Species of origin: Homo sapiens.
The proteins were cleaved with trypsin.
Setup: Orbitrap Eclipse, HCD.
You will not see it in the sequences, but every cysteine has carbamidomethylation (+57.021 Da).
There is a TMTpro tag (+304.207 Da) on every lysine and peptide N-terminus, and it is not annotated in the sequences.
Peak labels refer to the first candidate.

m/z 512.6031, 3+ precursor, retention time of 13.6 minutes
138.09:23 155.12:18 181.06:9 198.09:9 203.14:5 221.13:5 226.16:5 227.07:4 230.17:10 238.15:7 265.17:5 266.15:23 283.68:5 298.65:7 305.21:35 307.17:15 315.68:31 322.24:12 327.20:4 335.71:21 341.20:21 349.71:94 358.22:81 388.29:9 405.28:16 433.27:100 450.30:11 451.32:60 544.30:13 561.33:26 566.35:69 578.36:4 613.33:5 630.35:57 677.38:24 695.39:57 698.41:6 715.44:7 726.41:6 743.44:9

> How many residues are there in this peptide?
Residues: 7.

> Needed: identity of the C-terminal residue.
Lysine, symbol K.

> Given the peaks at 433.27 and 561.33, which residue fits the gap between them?
For a gap of 128.06, the match is glutamine (Q), with residue mass 128.06.

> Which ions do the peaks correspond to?
b1+ (433.27), y2+ (566.35), y1+ (451.32), b3-H3PO4+ (630.35), y3+ (695.39), intact tag (305.21), b2+ (561.33), y3-H2O+ (677.38), a1+ (405.28), b2-NH3+ (544.30), b4-H3PO4+ (743.44), y2++ (283.68), y1++ (226.16)

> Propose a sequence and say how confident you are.
QQS(ph)IEDK, probability 0.99

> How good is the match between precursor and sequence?
The calculated m/z is 512.6036, so the error is -1.0 ppm.

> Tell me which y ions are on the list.
y1, y2 and y3.

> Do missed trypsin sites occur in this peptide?
No missed sites.